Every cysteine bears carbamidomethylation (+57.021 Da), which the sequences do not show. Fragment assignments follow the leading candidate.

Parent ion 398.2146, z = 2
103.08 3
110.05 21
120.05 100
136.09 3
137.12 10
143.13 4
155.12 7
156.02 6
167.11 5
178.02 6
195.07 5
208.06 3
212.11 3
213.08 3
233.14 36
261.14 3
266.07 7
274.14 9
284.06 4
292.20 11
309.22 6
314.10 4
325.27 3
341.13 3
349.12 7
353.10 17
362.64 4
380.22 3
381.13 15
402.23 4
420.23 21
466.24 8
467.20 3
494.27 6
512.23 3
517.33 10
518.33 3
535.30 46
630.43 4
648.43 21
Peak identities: y1 +K[Label:13C(6)15N(2)] at 155.12; y2 +H at 292.20; y3 +G at 349.12; y4 +A at 420.23; y5 +D at 535.30; y6 +L at 648.43; b2 +FL at 261.14; y1-18 at 137.12; y2-18 at 274.14; y4-18 at 402.23; y5-18 at 517.33; y6-18 at 630.43; a2 at 233.14; immonium H at 110.05
Proposed peptide: FLDAGHK[Label:13C(6)15N(2)] - high
Molecular formula: C30[13C]6H54N8[15N]2O10; Precursor mass error: -2.5 ppm; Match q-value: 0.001; Measured neutral mass: 794.415 Da; Order not fixed by the main ion series: none

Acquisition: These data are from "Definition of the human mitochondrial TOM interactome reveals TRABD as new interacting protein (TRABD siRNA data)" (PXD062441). Derived from Homo sapiens. SILAC-labelled HEK293 Flp-In T-REx cells, siRNA knockdown for 72 h, equal lysate amounts mixed, urea lysis, reduction/alkylation, tryptic in-solution digestion; Vanquish Neo UHPLC coupled to Orbitrap Ascend Tribrid. Sample conditions: strain: HEK293 Flp-In T-REx; material: whole cell lysate; medium: SILAC DMEM high glucose with 10% dialyzed FBS; time: 72 h after siRNA transfection; silac mix: TRABD siRNA versus non-targeting siRNA. The peptides result from digestion with trypsin. Instrument and fragmentation method: Orbitrap Ascend, HCD. Low-resolution MS/MS; allow 0.5 m/z on fragment masses.